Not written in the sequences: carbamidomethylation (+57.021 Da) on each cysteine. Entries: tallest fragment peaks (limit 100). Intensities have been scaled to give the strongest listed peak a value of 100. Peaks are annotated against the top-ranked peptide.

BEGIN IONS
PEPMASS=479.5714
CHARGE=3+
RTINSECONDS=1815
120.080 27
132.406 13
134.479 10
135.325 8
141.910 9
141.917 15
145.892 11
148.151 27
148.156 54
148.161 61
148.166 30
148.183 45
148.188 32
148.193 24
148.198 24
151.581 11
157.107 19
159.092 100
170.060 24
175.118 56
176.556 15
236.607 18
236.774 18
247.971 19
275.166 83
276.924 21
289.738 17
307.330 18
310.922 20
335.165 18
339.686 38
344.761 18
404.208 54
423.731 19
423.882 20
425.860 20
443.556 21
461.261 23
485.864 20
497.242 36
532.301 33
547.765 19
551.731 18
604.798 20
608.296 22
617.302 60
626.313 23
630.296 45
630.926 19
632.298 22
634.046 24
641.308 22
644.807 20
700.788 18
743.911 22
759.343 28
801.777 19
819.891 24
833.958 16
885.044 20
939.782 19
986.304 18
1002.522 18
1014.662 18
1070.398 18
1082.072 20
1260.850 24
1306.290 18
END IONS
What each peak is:
175.118	y1
275.166	y4^2
339.686	y5^2
404.208	y6^2
497.242	y8^2
630.296	b5
759.343	b6
157.107	y1-H2O
461.261	y3-NH3
532.301	y4-NH3
617.302	y10-NH3^2
120.080	immonium F
159.092	immonium W
Top hit: WTRADEEAFRR (prob. 99%)
Calculated mass: 1435.6957 Da | Error: -2.3 ppm | Share of listed intensity explained: 34% | Cleavages seen: 5 of 10 | Neutral mass: 1435.692 Da | Stretches of unproven order: W1-R3, A4-D5, A8-R10

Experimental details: The proteins had been digested by trypsin. These spectra were measured on Orbitrap Fusion.